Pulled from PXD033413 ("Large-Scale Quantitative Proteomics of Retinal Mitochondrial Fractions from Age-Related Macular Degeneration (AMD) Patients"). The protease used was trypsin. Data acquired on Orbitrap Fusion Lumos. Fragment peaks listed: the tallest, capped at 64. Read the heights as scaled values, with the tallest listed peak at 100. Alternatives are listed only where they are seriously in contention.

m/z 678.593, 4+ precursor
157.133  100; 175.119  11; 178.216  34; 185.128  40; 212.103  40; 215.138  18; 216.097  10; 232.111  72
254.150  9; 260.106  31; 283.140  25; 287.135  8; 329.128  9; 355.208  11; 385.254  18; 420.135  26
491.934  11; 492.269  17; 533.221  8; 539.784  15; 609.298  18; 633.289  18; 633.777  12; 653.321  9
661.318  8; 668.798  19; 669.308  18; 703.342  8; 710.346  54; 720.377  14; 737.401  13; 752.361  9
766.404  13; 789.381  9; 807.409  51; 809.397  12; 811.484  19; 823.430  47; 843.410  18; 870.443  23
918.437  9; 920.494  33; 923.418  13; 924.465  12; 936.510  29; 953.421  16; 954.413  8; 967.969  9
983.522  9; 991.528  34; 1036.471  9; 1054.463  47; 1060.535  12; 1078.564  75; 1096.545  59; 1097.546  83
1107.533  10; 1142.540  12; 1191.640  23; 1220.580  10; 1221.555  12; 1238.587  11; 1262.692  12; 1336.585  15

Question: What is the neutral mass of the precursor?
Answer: From (m/z − 1.00728) × 4 we get 2710.343 Da.

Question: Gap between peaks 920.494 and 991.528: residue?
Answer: The residue mass of alanine (A) is 71.037, which matches the gap of 71.034.

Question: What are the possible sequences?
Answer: {"ALTNAVAHVDDMPNALSALSDLHAHK": "secure, 99%"}

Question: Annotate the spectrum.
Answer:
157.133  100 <a(2)>; 175.119  11 <none>; 178.216  34 <none>; 185.128  40 <b(2)>; 212.103  40 <none>; 215.138  18 <none>; 216.097  10 <none>; 232.111  72 <none>
254.150  9 <none>; 260.106  31 <none>; 283.140  25 <int PNA>; 287.135  8 <int TNA>; 329.128  9 <none>; 355.208  11 <y(3)>; 385.254  18 <none>; 420.135  26 <none>
491.934  11 <y(14)+++>; 492.269  17 <y(4)>; 533.221  8 <none>; 539.784  15 <y(10)++>; 609.298  18 <none>; 633.289  18 <none>; 633.777  12 <none>; 653.321  9 <none>
661.318  8 <none>; 668.798  19 <none>; 669.308  18 <none>; 703.342  8 <y(6)-NH3>; 710.346  54 <none>; 720.377  14 <y(6)>; 737.401  13 <y(14)++>; 752.361  9 <b(15)-NH3++>
766.404  13 <none>; 789.381  9 <none>; 807.409  51 <y(7)>; 809.397  12 <y(23)+++>; 811.484  19 <none>; 823.430  47 <none>; 843.410  18 <none>; 870.443  23 <none>
918.437  9 <none>; 920.494  33 <y(8)>; 923.418  13 <none>; 924.465  12 <none>; 936.510  29 <none>; 953.421  16 <none>; 954.413  8 <none>; 967.969  9 <none>
983.522  9 <none>; 991.528  34 <y(9)>; 1036.471  9 <none>; 1054.463  47 <none>; 1060.535  12 <y(10)-H2O>; 1078.564  75 <y(10)>; 1096.545  59 <none>; 1097.546  83 <none>
1107.533  10 <b(11)>; 1142.540  12 <none>; 1191.640  23 <y(11)>; 1220.580  10 <b(12)-H2O>; 1221.555  12 <b(12)-NH3>; 1238.587  11 <b(12)>; 1262.692  12 <y(12)>; 1336.585  15 <none>